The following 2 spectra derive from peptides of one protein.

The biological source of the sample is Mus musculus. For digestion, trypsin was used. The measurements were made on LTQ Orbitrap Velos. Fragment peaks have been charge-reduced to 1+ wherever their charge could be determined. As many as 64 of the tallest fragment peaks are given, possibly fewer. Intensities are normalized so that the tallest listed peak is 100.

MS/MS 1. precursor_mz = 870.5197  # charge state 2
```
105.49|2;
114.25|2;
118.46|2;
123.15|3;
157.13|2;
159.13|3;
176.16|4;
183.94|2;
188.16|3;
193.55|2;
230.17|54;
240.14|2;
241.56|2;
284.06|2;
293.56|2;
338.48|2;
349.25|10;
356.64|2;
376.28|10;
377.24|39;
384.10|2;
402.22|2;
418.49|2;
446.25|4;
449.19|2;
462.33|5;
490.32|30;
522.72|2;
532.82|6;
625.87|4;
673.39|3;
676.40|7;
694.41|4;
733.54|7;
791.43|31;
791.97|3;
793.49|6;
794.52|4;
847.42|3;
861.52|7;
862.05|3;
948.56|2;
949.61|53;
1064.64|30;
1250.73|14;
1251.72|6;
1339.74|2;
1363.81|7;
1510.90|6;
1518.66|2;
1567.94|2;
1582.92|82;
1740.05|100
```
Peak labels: y1 = 376.28 | y2 = 733.54 | y4 = 949.61 | y5 = 1064.64 | y5 2+ = 532.82 | y6 = 1250.73 | y6 2+ = 625.87 | y7 = 1363.81 | b1 = 377.24 | b2 = 490.32 | b3 = 676.40 | b4 = 791.43 | a1 = 349.25 | a2 = 462.33 | precursor-H2O 2+ = 861.52 | precursor = 1740.05 | whole tag = 230.17
Ranking:
1. (+229.16)-FIWN(+0.98)SEK(+229.16)K(+229.16) (confidence 99%)

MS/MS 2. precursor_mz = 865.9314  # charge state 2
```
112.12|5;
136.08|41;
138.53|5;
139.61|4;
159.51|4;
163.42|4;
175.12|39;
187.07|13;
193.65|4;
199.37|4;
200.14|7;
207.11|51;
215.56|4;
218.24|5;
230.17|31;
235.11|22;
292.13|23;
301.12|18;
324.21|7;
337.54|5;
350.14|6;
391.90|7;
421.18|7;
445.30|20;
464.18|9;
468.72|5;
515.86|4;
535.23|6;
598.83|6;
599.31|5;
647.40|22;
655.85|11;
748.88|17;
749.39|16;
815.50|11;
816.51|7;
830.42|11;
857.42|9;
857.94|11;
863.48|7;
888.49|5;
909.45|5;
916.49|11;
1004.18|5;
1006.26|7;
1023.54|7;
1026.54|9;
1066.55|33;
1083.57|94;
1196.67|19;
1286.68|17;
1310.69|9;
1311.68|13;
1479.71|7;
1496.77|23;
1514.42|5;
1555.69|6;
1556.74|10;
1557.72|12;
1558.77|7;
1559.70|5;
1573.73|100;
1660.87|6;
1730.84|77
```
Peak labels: y1 = 175.12 | y3 = 647.40 | y5 = 863.48 | y6 = 1026.54 | y7 = 1083.57 | y8 = 1196.67 | y8 2+ = 598.83 | y9 = 1310.69 | y9 2+ = 655.85 | y11 = 1496.77 | y11 2+ = 748.88 | y12 2+ = 830.42 | b2 = 235.11 | b3 = 292.13 | b4 = 421.18 | b5 = 535.23 | b12 = 1556.74 | y7-NH3 = 1066.55 | y11-NH3 = 1479.71 | a2 = 207.11 | precursor-NH3 2+ = 857.42 | internal GE = 187.07 | internal GEN = 301.12 | internal YGE = 350.14 | internal YGEN = 464.18 | immonium Y = 136.08 | whole tag = 230.17
Ranking:
1. AYGENIGYSEK(+229.16)DR (confidence 99%)

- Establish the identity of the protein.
  Sodium/potassium-transporting ATPase subunit beta-1 (Atp1b1, P14094).

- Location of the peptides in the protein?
  FIWNSEKK (15-22), AYGENIGYSEKDR (279-291).

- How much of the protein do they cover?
  The covered part amounts to 21 of 304 residues (7%).